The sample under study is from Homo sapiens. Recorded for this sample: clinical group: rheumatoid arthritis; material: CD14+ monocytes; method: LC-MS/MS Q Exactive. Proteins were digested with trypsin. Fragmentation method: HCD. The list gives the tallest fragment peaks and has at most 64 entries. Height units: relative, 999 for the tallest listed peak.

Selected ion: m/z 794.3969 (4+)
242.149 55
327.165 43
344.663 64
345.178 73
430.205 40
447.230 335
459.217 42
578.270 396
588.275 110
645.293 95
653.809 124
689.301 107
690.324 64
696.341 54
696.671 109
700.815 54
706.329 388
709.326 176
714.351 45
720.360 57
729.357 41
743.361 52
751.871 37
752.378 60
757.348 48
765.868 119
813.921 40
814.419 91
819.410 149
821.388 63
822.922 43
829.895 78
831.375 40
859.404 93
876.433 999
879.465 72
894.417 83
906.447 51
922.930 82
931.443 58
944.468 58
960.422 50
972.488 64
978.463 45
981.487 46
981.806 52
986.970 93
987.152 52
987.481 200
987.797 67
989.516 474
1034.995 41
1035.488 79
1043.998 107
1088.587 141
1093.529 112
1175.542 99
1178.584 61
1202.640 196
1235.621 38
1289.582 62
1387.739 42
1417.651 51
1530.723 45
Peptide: SKENPRNFSDNQLQEGKNVIGLQMGTNR
Est. probability: 99%
Mods: none
Chemical formula: C131H216N44O46S
Calculated mass: 3173.5636 Da
Precursor error: -1.6 ppm
Matched intensity: 87%
Cleavages seen: 18 of 27
Neutral mass: 3173.558 Da
Annotation:
242.149,internal QL
327.165,b(3)-H2O
344.663,y(6)-H2O^2+
345.178,b(3)
430.205,y(4)-NH3
447.230,y(4)
459.217,b(4)
578.270,y(5)
588.275,b(10)^2+
645.293,b(11)^2+
689.301,y(6)-NH3
696.341,b(18)^3+
696.671,b(18)^3+ iso1
700.815,b(12)-NH3^2+
706.329,y(6)
709.326,b(12)^2+
729.357,b(19)^3+
757.348,b(13)-NH3^2+
765.868,b(13)^2+
813.921,y(15)-H2O^2+
814.419,y(15)-NH3^2+
819.410,y(7)
821.388,b(14)-NH3^2+
822.922,y(15)^2+
829.895,b(14)^2+
859.404,y(8)-NH3
876.433,y(8)
879.465,y(16)^2+
894.417,b(15)^2+
922.930,b(16)^2+
972.488,y(9)-NH3
978.463,b(17)-NH3^2+
986.970,b(17)^2+
987.152,y(26)^3+
987.481,b(17)^2+ iso1
989.516,y(9)
1034.995,b(18)-H2O^2+
1035.488,b(18)-NH3^2+
1043.998,b(18)^2+
1088.587,y(10)
1093.529,b(19)^2+
1175.542,b(10)
1178.584,b(21)^2+
1202.640,y(11)
1289.582,b(11)
1387.739,y(13)
1417.651,b(12)
1530.723,b(13)